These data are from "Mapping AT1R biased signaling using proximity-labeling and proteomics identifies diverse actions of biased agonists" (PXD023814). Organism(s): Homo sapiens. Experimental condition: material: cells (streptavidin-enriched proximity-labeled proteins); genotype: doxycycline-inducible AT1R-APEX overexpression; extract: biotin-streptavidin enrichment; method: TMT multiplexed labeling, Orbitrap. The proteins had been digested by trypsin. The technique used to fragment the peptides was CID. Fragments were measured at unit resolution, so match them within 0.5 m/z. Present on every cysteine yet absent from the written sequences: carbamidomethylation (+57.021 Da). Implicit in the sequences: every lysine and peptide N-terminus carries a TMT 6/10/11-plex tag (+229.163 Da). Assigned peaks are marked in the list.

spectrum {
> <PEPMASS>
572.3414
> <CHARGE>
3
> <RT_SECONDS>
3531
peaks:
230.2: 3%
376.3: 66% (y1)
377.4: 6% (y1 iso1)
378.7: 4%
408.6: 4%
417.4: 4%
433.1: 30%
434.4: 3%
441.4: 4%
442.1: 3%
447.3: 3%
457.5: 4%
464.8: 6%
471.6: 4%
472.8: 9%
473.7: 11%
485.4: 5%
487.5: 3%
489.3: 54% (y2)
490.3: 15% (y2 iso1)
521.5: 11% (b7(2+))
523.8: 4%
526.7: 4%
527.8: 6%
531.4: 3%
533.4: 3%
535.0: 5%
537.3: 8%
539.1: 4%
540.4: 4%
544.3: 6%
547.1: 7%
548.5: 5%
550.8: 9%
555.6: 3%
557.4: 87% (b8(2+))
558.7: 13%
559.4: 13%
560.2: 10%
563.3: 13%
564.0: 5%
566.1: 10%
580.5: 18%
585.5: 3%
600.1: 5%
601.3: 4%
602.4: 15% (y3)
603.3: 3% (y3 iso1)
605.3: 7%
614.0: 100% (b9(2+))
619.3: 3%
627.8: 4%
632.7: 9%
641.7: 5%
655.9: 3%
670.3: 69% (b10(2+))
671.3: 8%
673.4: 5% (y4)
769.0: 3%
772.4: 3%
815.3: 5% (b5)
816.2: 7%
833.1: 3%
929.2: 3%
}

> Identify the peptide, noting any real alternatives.
QENDVINAILK [0.99]

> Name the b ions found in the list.
b5, b7, b8, b9 and b10.